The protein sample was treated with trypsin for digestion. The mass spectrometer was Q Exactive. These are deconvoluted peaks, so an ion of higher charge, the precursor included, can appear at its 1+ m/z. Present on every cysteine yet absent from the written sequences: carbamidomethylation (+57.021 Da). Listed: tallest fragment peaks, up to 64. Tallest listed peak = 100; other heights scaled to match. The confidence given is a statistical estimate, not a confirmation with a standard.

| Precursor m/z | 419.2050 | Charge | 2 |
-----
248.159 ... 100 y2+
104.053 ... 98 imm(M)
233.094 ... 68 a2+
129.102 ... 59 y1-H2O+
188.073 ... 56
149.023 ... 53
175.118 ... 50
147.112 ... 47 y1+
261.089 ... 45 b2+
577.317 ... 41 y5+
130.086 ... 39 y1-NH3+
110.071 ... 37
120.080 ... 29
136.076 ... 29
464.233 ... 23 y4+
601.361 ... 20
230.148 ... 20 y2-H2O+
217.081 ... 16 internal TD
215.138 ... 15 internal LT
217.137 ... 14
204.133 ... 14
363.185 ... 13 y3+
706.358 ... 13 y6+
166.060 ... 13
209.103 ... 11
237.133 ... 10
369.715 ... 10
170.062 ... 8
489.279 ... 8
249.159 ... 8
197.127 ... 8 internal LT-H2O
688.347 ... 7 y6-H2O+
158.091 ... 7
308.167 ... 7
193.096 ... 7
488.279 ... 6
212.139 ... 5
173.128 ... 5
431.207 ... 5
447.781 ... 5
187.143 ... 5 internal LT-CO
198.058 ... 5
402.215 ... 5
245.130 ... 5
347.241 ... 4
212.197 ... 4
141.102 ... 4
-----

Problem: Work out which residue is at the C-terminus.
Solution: Lysine [K].

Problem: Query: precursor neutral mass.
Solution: Using (m/z − 1.00728) × 2, the mass is 836.395 Da.

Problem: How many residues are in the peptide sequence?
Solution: 7 amino acid residues.

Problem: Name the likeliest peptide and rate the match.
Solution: MELTDTK, almost certain, 99%

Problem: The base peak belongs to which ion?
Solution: Peak at m/z 248.159, assigned y2+: the last 2 residues (TK), charge 1+.

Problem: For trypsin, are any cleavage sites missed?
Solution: Zero missed sites.